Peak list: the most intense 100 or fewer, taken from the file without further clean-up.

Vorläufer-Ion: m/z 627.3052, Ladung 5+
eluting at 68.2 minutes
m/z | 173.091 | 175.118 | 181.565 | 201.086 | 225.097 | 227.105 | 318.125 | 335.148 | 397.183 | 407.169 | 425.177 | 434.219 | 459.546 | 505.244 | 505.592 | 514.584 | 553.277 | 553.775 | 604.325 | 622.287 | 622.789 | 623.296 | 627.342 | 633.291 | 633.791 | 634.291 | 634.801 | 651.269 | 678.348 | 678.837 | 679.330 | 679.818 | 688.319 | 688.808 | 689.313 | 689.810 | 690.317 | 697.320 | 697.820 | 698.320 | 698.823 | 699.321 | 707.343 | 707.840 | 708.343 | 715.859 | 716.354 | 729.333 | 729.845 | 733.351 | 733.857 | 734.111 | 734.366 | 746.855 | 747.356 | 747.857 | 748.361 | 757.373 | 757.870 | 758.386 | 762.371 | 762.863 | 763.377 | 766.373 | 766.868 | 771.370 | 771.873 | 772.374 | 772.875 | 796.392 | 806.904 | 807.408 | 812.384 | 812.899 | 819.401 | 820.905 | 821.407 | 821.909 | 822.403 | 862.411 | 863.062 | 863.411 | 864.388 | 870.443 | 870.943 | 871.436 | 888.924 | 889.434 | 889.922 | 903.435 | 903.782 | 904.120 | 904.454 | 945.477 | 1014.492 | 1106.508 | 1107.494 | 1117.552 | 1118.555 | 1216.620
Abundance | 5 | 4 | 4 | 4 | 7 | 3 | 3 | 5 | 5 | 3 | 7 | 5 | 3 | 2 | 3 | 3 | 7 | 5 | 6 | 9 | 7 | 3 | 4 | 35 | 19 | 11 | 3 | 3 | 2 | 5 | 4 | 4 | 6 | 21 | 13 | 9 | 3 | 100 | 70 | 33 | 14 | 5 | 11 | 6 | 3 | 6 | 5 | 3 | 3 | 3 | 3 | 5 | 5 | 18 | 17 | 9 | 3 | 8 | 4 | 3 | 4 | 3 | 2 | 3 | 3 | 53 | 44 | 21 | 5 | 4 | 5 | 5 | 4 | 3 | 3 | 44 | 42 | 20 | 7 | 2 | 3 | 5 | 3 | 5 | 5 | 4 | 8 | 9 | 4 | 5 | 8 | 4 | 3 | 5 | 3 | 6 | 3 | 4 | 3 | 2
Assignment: AESHPEVNIEHLGQVVQC[+57.0215]SREEGLVC[+57.0215]R
Conf.: confident, 99%
Formula: C129H210N42O45S2 | Monoisotopic mass: 3131.4877 Da | Precursor error: +0.6 ppm | Explained intensity: 82% | Protein's organism: Homo sapiens | Residues the ladder does not order: A1-E2, S3-H4, P5-E6, V7-N8, I9-E10, S19-R20, G23-L24
Explained peaks: y11++ (697.320), y11++ isotope (697.820), b14++ (771.370), b15++ (820.905), b14++ isotope (771.873), b15++ isotope (821.407), y10++ (633.291), y11++ 2nd isotope (698.320), y11-NH3++ (688.808), b14++ 2nd isotope (772.374), b15++ 2nd isotope (821.909), y10++ isotope (633.791), y12++ (746.855), y12++ isotope (747.356), y11++ 3rd isotope (698.823), y11-NH3++ isotope (689.313), y10++ 2nd isotope (634.291), b13++ (707.343), y11-NH3++ 2nd isotope (689.810), y12++ 2nd isotope (747.857), b11++ (622.287), y15++ (888.924), y9++ (553.277), b4 (425.177), SH internal (225.097), b11++ isotope (622.789), b13++ isotope (707.840), b10 (1106.508), y11-H2O++ (688.319), y5 (604.325), b14++ 3rd isotope (772.875), a2 (173.091), b16++ isotope (870.943), y3 (434.219), y23+++ (903.435), b16++ (870.443), b12++ (678.837), y2 (335.148), y9++ isotope (553.775), y16++ (945.477), a4 (397.183), b15-NH3++ (812.384), b14-H2O++ (762.371), b2 (201.086), y13++ (796.392), y1 (175.118), y12++ 3rd isotope (748.361), b11++ 2nd isotope (623.296), b8 (864.388), y2-NH3 (318.125), b14-NH3++ (762.863), b18++ (1014.492), y11-NH3++ 3rd isotope (690.317), b6 (651.269), b13++ 2nd isotope (708.343), b4-H2O (407.169), b14+++ (514.584), PE internal (227.105), y7 (862.411)

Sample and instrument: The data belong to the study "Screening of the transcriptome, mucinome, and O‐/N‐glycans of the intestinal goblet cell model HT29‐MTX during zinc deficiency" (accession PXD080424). The sample material stems from Homo sapiens. Enzymatic digestion was performed using trypsin. Spectra from Orbitrap Eclipse, fragmentation method HCD.